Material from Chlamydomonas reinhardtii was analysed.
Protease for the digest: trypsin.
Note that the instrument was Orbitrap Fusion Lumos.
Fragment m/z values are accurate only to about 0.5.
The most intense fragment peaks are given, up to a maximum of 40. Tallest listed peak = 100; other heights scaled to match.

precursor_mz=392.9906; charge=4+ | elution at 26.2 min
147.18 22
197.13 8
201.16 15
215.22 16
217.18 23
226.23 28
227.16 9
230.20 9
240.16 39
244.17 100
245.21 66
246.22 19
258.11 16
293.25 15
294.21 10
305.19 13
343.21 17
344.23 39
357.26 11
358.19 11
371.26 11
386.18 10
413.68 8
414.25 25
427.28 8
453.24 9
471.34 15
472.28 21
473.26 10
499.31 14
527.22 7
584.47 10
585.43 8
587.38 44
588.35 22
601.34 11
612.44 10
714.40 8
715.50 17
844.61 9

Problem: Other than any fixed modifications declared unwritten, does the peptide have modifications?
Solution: No.

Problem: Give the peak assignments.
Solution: y1 +K = 147.18; y2 +P = 244.17; y3 +V = 343.21; y5 +PF = 587.38; y6 +K = 715.50; y7 +E = 844.61; b5 = 499.31; b6 +L = 612.44; y2-H2O = 226.23; y4-H2O = 472.28; a5 = 471.34; y5 iso1 = 588.35

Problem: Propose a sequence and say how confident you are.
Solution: IKAEGLIEKPFVPK 0.99

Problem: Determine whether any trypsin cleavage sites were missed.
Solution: 1, C-terminal to K2.

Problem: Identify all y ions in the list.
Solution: y1, y2, y3, y5, y6 and y7.